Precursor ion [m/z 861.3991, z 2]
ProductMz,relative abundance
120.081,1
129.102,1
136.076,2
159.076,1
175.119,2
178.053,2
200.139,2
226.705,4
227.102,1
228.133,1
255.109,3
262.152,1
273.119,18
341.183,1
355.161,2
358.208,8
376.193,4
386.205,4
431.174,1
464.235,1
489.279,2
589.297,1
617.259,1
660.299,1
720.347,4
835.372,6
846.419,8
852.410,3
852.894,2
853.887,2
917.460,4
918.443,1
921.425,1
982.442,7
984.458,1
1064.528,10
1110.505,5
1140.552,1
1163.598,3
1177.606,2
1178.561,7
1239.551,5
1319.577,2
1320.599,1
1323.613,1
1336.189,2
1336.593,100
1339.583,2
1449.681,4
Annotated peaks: {"y1 +R": 175.119, "y2 +S": 262.152, "y3 +N": 376.193, "y4 +I": 489.279, "y6 +C[+57.0215]A": 720.347, "y7 +D": 835.372, "y8 +F": 982.442, "y9 +Q": 1110.505, "y10 +E": 1239.551, "y11 +P": 1336.593, "y12 +L": 1449.681, "b2 +AS": 159.076, "b3 +N": 273.119, "b4 +L": 386.205, "y11-NH3": 1319.577, "y11-NH3(2+)": 660.299, "b3-H2O": 255.109, "b9-H2O": 984.458, "a4": 358.208, "precursor-H2O(2+)": 852.410, "precursor-NH3(2+)": 852.894, "int NL-CO": 200.139, "int PE": 227.102, "int NL": 228.133, "int PEQ": 355.161, "int PEQFD": 617.259, "immonium F": 120.081}
Proposed sequence: ASNLPEQFDC[+57.0215]AINSR
P(correct): 99%
Modifications: carbamidomethylation on C10; Molecular formula: C71H112N22O26S; Precursor mass error: -0.1 ppm; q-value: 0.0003; Taxon: Homo sapiens; Precursor neutral mass: 1720.784 Da; Termini: one end was not made by the enzyme; Order not shown by the fragments: A1-S2, C10-A11

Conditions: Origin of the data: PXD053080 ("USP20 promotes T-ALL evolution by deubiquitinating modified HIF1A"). Species of origin: Homo sapiens. Sample details: material: cell lysate immunoprecipitate; genotype: USP20-Flag overexpression; treatment: anti-Flag (USP20-Flag) pull-down. The protease here was trypsin. Data acquired on Orbitrap Exploris 480. Note that fragments of known charge are reported as if singly charged.